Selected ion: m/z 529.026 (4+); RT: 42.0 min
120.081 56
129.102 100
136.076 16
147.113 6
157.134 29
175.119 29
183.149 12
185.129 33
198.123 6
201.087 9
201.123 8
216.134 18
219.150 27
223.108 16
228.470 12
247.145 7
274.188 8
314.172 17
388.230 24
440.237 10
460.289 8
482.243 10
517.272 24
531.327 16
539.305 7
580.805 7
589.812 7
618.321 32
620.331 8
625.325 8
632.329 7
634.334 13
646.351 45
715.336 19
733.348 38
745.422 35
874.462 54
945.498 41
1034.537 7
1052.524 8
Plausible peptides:
1. SKPLFHHFTTAIDTENVR [0.90]
Modified residues: none; Chemical formula: C95H145N27O28; Backbone bonds with an ion: 8 of 17; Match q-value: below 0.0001; Protein: Guanine nucleotide-binding protein subunit alpha-12 (GNA12, Q03113); Position in protein: 343-360; Organism: Homo sapiens; Order taken from the database: S1-K2, P3-A11
Marked peaks: 175.119 is y1; 274.188 is y2; 388.230 is y3; 517.272 is y4; 618.321 is y5; 733.348 is y6; 216.134 is b2; 634.334 is b11++; 715.336 is y6-H2O; 198.123 is b2-H2O; 589.812 is b10-H2O++; 625.325 is b11-H2O++; 632.329 is int(PLFHH); 120.081 is immonium F
Likely co-fragmented peptide: IAEVDASVVR (2+, m/z 529.80): 185.129 is b2; 314.172 is b3; 460.289 is y4; 531.327 is y5; 646.351 is y6; 745.422 is y7; 874.462 is y8; 945.498 is y9

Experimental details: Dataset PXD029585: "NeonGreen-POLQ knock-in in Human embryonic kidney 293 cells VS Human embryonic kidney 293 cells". Taxon: Homo sapiens. Conditions of this sample: strain: HEK-293T; material: nuclear extract; extract: mNeonGreen-Trap immunoprecipitation. The peptides result from digestion with trypsin. Fragmentation by HCD; spectra measured on Orbitrap Exploris 480.